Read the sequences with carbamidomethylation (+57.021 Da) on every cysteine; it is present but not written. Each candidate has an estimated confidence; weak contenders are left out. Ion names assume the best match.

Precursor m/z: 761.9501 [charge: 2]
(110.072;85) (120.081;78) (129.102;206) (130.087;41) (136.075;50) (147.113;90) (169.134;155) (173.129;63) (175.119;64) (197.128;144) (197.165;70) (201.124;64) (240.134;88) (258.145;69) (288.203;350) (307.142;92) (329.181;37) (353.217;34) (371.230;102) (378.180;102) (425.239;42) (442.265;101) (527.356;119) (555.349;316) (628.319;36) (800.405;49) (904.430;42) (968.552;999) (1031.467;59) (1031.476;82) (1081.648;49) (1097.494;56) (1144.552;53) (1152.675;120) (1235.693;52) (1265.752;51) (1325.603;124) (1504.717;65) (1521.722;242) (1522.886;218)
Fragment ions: y1 +R = 175.12; y2 +I = 288.20; y9 = 968.55; y11 +AI = 1152.68; y12 +I = 1265.75; b2 +KE = 258.15; b3 +I = 371.23; b4 +A = 442.27; b5 +I = 555.35; b12 = 1235.69; b2-H2O = 240.13; b3-H2O = 353.22; b4-NH3 = 425.24; a5 = 527.36; p = 1522.89
Interpretation: KEIAIPAQGIVDIR
Probability: 90%
Formula: C68H119N19O20
Precursor error: -1.5 ppm
Matched intensity: 56%
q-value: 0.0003
Source protein: Transcriptional activator protein Pur-alpha (NEMVEDRAFT_v1g52380, A7S9M7)
Taxon: Nematostella vectensis
Neutral mass: 1521.886 Da
Order not shown by the fragments: K1-E2, P6-D12

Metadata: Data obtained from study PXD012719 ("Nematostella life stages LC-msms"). Material from Nematostella vectensis was analysed. Proteins were digested with trypsin. Instrument used: Q Exactive. Multiply charged fragments may be listed at their singly charged m/z, since the data were charge-deconvoluted.